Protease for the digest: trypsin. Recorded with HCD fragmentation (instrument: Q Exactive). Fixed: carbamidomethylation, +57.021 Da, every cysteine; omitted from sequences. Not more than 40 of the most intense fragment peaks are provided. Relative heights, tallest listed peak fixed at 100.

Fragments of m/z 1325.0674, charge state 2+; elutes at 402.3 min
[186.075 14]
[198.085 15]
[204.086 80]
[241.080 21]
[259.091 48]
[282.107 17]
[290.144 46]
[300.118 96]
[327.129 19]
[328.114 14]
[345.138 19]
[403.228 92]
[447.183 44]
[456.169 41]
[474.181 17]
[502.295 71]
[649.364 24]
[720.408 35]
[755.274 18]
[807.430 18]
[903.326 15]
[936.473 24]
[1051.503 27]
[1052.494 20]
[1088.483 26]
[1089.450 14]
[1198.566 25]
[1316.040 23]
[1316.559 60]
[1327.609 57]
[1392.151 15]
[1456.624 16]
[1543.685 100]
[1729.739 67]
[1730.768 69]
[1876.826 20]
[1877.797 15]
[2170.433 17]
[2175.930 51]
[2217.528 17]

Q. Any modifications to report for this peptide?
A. The answer is no.

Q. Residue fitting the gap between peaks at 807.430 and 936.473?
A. Measured gap 129.043 versus residue mass 129.043: a match to glutamate (E).

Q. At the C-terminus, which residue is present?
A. That is arginine (R).

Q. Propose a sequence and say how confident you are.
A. QSEEPSDFWSEEFDESAFVLDR (high)

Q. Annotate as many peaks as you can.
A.
1543.685	y13+
300.118	PSD internal
403.228	y3+
502.295	y4+
1327.609	y11+
2175.930	y18+
259.091	EE internal
290.144	y2+
447.183	PSDF internal
456.169	b4-H2O+
1051.503	y9+
1088.483	y18++
1198.566	y10+
936.473	y8+
649.364	y5+
241.080	EE-H2O internal
1876.826	y15+
345.138	b3+
327.129	b3-H2O+
755.274	b7-H2O+
807.430	y7+
282.107	PSD-H2O internal
474.181	b4+
198.085	b2-H2O+
903.326	b8-NH3+
328.114	b3-NH3+